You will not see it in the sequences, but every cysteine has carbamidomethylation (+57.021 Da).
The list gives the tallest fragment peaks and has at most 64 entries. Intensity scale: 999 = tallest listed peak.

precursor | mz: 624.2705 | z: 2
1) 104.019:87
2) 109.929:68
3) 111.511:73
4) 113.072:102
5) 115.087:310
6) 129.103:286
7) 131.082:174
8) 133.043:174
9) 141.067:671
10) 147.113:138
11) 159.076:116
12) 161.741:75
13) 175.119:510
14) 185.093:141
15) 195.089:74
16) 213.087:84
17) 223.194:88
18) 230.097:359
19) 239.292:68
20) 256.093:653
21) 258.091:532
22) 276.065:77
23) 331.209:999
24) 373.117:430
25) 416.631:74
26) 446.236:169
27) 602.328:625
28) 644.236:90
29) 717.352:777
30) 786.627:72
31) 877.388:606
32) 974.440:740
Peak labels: y1 +R 175.119 | y3 +GV 331.209 | y4 +D 446.236 | y6 +GV 602.328 | y7 +D 717.352 | y8 +C 877.388 | y9 +P 974.440 | b2 +AS 159.076 | b2-H2O 141.067 | b3-H2O 256.093 | a2 131.082 | DP-CO internal 185.093 | DP internal 213.087 | PC-CO internal 230.097 | PC internal 258.091 | CD internal 276.065 | DPC internal 373.117 | PCDGVD internal 644.236 | Imm-C(cam) 133.043
Candidates, best first:
1. ASDPCDGVDGVR, probability 99%
Modifications: only the fixed ones
Elemental formula: C48H78N16O21S
Error: +1.3 ppm
Backbone bonds with an ion: 8 of 11
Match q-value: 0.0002
Taxon: Sordaria macrospora
Neutral mass: 1246.526 Da
Order not shown by the fragments: A1-S2, G7-V8, G10-V11

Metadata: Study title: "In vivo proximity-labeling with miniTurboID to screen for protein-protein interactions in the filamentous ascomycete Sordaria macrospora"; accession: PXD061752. Material from Sordaria macrospora was analysed. Conditions of this sample: material: mycelium, biotin affinity-enriched proteins; medium: Biomalt maize medium. Protein cleavage by trypsin. Recorded on Q Exactive HF. Peaks come from MaxQuant's processed lists, in which most multiply charged fragments are given as 1+.